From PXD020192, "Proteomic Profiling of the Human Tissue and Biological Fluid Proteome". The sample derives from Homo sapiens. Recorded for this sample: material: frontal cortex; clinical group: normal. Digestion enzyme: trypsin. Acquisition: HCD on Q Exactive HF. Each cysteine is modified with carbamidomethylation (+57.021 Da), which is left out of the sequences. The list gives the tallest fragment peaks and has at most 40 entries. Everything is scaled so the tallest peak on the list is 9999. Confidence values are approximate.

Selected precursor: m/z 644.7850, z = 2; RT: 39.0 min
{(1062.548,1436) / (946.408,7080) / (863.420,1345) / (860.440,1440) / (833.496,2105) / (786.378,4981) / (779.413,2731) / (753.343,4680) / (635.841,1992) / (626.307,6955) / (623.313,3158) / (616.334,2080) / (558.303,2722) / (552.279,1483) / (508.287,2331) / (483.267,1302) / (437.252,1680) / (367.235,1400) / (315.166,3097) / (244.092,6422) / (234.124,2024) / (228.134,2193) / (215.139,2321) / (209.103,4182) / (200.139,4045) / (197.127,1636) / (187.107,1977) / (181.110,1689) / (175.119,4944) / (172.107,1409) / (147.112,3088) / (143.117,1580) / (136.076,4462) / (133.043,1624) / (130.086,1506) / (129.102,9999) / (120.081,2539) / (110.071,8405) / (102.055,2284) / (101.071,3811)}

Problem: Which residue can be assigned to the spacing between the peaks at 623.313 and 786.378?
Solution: The match is tyrosine (Y): gap 163.065, residue mass 163.063.

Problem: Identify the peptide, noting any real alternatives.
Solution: AGDVCYADVYR 99%

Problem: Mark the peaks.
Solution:
946.408 → y7
244.092 → b3
786.378 → y6
175.119 → y1
136.076 → Imm-Y
101.071 → a2
623.313 → y5
437.252 → y3
133.043 → Imm-C(cam)
552.279 → y4

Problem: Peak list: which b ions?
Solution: b3.

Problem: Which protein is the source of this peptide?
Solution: Serine/arginine-rich splicing factor 1 (SRSF1, Q07955), residues 144 to 154.